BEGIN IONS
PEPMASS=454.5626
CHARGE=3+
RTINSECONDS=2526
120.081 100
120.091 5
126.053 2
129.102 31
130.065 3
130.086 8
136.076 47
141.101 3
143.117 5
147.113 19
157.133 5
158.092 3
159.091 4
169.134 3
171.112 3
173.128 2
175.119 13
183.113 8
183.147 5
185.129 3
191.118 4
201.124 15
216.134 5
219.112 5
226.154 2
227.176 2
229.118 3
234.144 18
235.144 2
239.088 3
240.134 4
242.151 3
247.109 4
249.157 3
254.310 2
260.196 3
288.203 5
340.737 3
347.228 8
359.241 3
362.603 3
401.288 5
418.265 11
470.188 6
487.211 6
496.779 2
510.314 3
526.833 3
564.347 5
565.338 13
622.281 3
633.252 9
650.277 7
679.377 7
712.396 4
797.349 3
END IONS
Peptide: KEDNYFFALSK
Reliability: high
Other candidates: -
Theoretical neutral mass: 1360.6663 Da
Share of listed intensity explained: 72%
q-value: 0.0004
What each peak is: y1 147.113; y2 234.144; y3 347.228; y4 418.265; y5 565.338; y6 712.396; b4 487.211; b5 650.277; b6 797.349; y1-H2O 129.102; y1-NH3 130.086; y2-H2O 216.134; y4-NH3++ 201.124; b2-H2O 240.134; b4-NH3 470.188; b5-NH3 633.252; a5 622.281; AL-CO internal 157.133; AL internal 185.129; FA-CO internal 191.118; FA internal 219.112; immonium F 120.081; immonium Y 136.076

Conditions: Sample source (organism): Arabidopsis thaliana. The sample was digested using trypsin. Fragmentation by HCD; spectra measured on Orbitrap Exploris 480.